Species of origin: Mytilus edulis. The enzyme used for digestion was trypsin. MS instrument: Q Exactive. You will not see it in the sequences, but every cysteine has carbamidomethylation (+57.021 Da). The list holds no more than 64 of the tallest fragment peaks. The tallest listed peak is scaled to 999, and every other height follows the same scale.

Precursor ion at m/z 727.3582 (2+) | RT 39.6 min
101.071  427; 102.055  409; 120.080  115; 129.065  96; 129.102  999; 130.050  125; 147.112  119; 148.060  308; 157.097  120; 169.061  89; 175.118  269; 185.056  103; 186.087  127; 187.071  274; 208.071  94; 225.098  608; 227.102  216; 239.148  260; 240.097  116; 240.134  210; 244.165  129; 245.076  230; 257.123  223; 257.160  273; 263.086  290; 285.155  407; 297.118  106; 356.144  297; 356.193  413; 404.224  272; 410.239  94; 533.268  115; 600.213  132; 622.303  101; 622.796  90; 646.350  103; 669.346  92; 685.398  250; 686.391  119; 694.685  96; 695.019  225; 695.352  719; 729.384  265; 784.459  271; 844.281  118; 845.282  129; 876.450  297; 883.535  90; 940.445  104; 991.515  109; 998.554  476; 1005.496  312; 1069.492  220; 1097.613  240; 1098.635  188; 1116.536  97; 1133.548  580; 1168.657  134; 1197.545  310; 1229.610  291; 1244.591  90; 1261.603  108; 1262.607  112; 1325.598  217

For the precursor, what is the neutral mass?
The neutral mass is 1452.702 Da, from (m/z − 1.00728) × 2.

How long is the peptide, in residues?
It contains 11 residues.

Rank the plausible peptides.
#1 KQQEFM[Oxidation]LETQR [0.99]

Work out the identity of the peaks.
mz,ion
695.352,p-CH4SO++
1133.548,y9-CH4SO+
101.071,Q immonium
102.055,E immonium
1005.496,y8-CH4SO+
1197.545,y9+
876.450,y7-CH4SO+
257.160,b2+
404.224,y3+
175.118,y1+
729.384,y6-CH4SO+
239.148,b2-H2O+
1069.492,y8+
1325.598,y10+
240.134,b2-NH3+
120.080,F immonium
533.268,y4+
940.445,y7+
646.350,y5+
Probably mixed in: VGQAVDVVGQAGKPK [z=2] - y1+ 147.112, b2+ 157.097, y2+ 244.165, b3+ 285.155, b4+ 356.193, y7+ 685.398, y8+ 784.459, y9+ 883.535, y10+ 998.554, y12+ 1168.657